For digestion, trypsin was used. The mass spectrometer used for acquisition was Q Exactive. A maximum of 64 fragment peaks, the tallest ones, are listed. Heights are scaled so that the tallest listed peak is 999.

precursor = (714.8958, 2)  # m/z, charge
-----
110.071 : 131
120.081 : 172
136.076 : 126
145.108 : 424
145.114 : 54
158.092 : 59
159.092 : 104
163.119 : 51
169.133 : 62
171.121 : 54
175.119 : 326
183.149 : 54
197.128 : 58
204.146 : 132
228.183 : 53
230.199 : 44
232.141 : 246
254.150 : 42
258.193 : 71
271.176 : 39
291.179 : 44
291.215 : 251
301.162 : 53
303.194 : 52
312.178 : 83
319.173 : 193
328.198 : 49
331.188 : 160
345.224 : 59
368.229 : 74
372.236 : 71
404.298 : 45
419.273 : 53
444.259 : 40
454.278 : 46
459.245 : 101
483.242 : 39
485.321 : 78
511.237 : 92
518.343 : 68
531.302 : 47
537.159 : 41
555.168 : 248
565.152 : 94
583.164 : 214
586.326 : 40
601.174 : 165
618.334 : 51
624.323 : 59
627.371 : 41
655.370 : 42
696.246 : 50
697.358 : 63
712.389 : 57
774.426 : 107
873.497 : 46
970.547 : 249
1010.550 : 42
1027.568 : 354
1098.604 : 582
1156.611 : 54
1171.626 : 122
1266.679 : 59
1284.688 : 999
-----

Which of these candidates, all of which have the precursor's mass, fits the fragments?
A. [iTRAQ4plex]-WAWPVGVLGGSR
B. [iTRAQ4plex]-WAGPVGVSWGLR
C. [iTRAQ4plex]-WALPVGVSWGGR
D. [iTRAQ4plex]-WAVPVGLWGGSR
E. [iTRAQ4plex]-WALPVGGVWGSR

[iTRAQ4plex]-WAGPVGVSWGLR, listed as B.

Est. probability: 0.99
Labelled peaks: 145.108 tag ion, 158.092 y1-17, 159.092 Imm-W, 175.119 y1, 254.150 int(GPV), 271.176 y2-17, 303.194 a1, 328.198 y3-17, 331.188 b1, 345.224 y3, 459.245 b3, 531.302 y4, 618.334 y5, 627.371 a5, 655.370 b5, 712.389 b6, 774.426 y7, 873.497 y8, 970.547 y9, 1010.550 y10-17, 1027.568 y10, 1098.604 y11